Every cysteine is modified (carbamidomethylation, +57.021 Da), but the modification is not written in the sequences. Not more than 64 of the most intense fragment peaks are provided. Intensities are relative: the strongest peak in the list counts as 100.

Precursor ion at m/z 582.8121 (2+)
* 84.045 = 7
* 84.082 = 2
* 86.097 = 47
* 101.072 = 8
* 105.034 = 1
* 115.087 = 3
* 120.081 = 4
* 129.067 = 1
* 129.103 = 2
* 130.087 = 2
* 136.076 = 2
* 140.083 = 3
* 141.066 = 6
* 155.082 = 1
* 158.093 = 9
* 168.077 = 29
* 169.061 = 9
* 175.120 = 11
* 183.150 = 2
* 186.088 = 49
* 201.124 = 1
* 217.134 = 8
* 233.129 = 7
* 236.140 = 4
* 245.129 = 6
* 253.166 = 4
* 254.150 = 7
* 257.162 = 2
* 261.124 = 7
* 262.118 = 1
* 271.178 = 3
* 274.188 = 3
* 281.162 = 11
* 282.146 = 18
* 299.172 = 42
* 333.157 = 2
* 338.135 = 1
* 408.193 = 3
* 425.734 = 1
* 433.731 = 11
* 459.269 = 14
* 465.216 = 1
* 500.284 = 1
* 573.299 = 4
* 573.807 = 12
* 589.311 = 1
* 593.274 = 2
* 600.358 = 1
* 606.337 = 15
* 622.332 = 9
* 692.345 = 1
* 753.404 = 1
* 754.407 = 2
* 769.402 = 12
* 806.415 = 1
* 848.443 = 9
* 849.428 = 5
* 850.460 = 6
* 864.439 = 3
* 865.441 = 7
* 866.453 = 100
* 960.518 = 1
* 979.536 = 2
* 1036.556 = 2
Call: QGIP(ox)FFGQVR
Conf.: toss-up
Assigned peaks: 84.045 = imm Q-NH3; 86.097 = imm L/I; 101.072 = a1; 120.081 = imm F; 158.093 = a2; 168.077 = b2-H2O; 169.061 = b2-NH3; 175.120 = y1; 186.088 = b2; 233.129 = internal P(ox)F-CO; 257.162 = y2-NH3; 261.124 = internal P(ox)F; 271.178 = a3; 274.188 = y2; 281.162 = b3-H2O; 282.146 = b3-NH3; 299.172 = b3; 333.157 = internal FGQ; 408.193 = internal P(ox)FF; 433.731 = y7++; 459.269 = y4; 465.216 = internal P(ox)FFG; 573.807 = prec-H2O++; 589.311 = y5-NH3; 593.274 = internal P(ox)FFGQ; 606.337 = y5; 692.345 = internal P(ox)FFGQV; 753.404 = y6; 849.428 = y7-NH3; 866.453 = y7; 979.536 = y8; 1036.556 = y9

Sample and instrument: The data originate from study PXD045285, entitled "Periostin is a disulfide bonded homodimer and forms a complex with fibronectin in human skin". Species sampled: Homo sapiens. Experimental condition: material: skin; fraction: upper gel band. Proteins were cut into peptides with trypsin. Mass spectrometer: Orbitrap Eclipse. Fragmentation method: HCD.